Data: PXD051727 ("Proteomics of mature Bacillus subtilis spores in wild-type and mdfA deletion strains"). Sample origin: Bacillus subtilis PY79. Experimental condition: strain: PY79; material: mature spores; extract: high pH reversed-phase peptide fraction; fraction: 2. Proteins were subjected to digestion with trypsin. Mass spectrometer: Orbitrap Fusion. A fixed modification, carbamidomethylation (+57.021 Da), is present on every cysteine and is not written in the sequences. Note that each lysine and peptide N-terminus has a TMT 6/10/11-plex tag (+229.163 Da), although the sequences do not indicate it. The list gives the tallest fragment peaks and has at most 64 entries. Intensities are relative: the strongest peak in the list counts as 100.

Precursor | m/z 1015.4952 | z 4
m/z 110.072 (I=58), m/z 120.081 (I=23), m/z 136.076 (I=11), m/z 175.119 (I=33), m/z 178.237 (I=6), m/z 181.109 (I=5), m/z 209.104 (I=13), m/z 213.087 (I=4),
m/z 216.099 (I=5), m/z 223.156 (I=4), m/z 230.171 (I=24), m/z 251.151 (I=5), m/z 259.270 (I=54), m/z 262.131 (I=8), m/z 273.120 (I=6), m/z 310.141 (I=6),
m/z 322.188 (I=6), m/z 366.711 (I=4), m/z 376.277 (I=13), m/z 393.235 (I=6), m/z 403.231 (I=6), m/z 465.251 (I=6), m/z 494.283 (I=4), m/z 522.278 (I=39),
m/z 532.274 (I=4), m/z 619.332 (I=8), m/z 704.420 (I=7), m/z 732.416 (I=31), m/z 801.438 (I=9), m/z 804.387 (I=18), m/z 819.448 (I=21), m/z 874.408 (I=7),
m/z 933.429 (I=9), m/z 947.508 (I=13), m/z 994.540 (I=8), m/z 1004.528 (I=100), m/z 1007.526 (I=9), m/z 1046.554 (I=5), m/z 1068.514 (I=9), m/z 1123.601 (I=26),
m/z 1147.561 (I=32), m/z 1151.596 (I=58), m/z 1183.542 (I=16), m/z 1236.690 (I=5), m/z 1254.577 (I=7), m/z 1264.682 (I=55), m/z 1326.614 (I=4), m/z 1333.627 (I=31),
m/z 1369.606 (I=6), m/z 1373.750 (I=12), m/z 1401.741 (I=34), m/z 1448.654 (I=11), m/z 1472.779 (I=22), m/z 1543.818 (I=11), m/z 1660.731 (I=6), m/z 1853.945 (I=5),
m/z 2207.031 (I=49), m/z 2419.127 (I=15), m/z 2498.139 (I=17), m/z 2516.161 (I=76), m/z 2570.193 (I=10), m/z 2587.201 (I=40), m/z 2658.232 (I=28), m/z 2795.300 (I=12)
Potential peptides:
* YEPLSQGFLHAAPPDIYRNPDDADTLESANEIDR [near certain]
Intensity explained: 86%
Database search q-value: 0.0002
Organism: Bacillus subtilis
Order taken from the database: P14-D15, I16-N19, P20-D21, A23-D24, T25-L26, S28-N30, I32-D33
Fragment assignments:
- y1, 175.119
- y3, 403.231
- y4, 532.274
- y7, 804.387
- y8, 933.429
- y10, 1147.561
- y12, 1333.627
- y13, 1448.654
- y15, 1660.731
- y19, 2207.031
- y21, 2419.127
- y22, 2516.161
- y23, 2587.201
- y24, 2658.232
- y25, 2795.300
- b1, 393.235
- b2, 522.278
- b3, 619.332
- b4, 732.416
- b5, 819.448
- b6, 947.508
- b7, 1004.528
- b8, 1151.596
- b9, 1264.682
- b10, 1401.741
- b11, 1472.779
- b12, 1543.818
- y2-NH3, 273.120
- y22-H2O, 2498.139
- y23-NH3, 2570.193
- b5-H2O, 801.438
- a2, 494.283
- a4, 704.420
- a8, 1123.601
- a9, 1236.690
- a10, 1373.750
- internal HA-CO, 181.109
- internal HA, 209.104
- internal PD, 213.087
- internal SQ, 216.099
- internal LH-CO, 223.156
- internal LH, 251.151
- internal PPD, 310.141
- internal LHA, 322.188
- immonium H, 110.072
- immonium F, 120.081
- immonium Y, 136.076
- tag ion, 230.171